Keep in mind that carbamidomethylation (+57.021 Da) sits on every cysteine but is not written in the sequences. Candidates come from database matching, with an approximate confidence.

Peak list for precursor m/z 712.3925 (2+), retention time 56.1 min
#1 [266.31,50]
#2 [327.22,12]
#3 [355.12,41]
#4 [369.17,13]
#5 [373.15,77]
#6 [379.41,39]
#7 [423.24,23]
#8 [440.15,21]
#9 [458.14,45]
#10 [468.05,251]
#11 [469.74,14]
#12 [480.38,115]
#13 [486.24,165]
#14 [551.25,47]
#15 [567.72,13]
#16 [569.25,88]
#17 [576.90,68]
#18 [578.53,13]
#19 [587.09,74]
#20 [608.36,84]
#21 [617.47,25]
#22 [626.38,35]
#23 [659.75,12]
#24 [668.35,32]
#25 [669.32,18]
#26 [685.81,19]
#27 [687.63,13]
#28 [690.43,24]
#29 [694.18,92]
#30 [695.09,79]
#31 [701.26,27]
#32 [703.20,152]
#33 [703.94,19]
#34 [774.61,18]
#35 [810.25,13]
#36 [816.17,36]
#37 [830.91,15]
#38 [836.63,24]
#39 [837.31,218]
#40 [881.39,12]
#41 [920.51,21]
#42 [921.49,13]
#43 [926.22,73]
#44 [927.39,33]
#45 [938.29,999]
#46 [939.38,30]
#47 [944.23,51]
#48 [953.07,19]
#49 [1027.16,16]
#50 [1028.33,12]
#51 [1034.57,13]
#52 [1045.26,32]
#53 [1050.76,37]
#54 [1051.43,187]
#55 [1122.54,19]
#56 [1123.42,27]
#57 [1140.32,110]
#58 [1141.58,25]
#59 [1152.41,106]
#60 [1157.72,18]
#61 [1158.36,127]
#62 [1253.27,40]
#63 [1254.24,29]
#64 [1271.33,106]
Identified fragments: 480.38 y(4) | 551.25 y(5) +A | 608.36 y(6) +G | 837.31 y(8) +ND | 938.29 y(9) +T | 1051.43 y(10) +I | 1152.41 y(11) +T | 576.90 y(11)(2+) | 626.38 y(12)(2+) +V | 373.15 b(4) | 486.24 b(5) +I | 587.09 b(6) +T | 701.26 b(7) +N | 816.17 b(8) +D | 944.23 b(10) +GA | 1045.26 b(11) +T | 1158.36 b(12) +I | 1271.33 b(13) +L | 920.51 y(9)-18 | 355.12 b(4)-18 | 468.05 b(5)-18 | 569.25 b(6)-18 | 926.22 b(10)-18 | 1140.32 b(12)-18 | 458.14 a(5) | 703.20 precursor-18(2+) | 921.49 y(9)-18 13C | 939.38 y(9) 13C
Ranking: {"GDVTITNDGATILK[+6.0201]": "almost certain"}
Mods: a heavy SILAC label on K14; Molecular formula: C54[13C]6H104N16O23; Calculated monoisotopic mass: 1422.7662 Da; Matched intensity: 79%; Bond coverage: 12 of 13; Measured neutral mass: 1422.770 Da; Order not shown by the fragments: G1-D2

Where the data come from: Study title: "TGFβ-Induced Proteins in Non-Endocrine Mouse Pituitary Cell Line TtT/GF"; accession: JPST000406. Organism of origin: Mus musculus. Sample details: strain: TtT/GF; material: cultured cells; silac mix: vehicle (light) and TGFβ (heavy); fraction: fraction 2. The enzyme used for digestion was trypsin. Data were collected on LTQ Orbitrap. Fragment tolerance: 0.5 m/z.